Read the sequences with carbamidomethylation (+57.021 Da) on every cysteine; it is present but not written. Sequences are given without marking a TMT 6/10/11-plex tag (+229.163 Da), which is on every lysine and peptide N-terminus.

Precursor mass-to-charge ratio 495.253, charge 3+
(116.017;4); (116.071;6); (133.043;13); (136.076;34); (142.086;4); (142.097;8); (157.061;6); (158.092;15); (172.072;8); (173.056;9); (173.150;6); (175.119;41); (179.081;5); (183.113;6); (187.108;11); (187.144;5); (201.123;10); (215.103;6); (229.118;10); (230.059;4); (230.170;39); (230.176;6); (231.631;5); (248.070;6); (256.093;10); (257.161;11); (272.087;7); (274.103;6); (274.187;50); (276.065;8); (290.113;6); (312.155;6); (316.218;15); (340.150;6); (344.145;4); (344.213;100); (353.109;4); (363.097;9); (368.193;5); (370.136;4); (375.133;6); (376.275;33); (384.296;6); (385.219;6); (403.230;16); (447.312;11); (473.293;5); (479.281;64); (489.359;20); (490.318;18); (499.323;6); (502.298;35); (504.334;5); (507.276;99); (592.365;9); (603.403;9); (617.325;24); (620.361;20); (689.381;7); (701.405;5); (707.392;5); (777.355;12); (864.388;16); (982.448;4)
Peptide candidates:
#1 NYLSCDVEVR | 0.99
Molecular formula: C60[13C]4H103N16[15N]O21S; Monoisotopic mass: 1482.7340 Da; Backbone bonds with an ion: 9 of 9; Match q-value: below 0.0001
What each peak is:
  133.043 immonium C(cam)
  136.076 immonium Y
  158.092 y1-NH3
  175.119 y1
  183.113 LS-H2O internal
  187.108 DV-CO internal
  201.123 LS internal
  215.103 DV internal
  229.118 VE internal
  230.059 SC-H2O internal
  230.170 intact tag
  248.070 SC internal
  257.161 y2-NH3
  274.187 y2
  276.065 CD internal
  316.218 a1
  344.145 DVE internal
  344.213 b1
  363.097 SCD internal
  375.133 CDV internal
  385.219 y3-H2O
  403.230 y3
  479.281 a2
  502.298 y4
  507.276 b2
  592.365 a3
  617.325 y5
  620.361 b3
  689.381 b4-H2O
  707.392 b4
  777.355 y6
  864.388 y7
  982.448 b6

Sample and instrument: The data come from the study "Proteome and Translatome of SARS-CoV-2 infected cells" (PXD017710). The biological material was derived from Homo sapiens. Conditions of this sample: run type: fraction series; material: cells; fraction: 2. Digest: trypsin. The peptide ions were fragmented by HCD; the mass spectrometer was Q Exactive HF.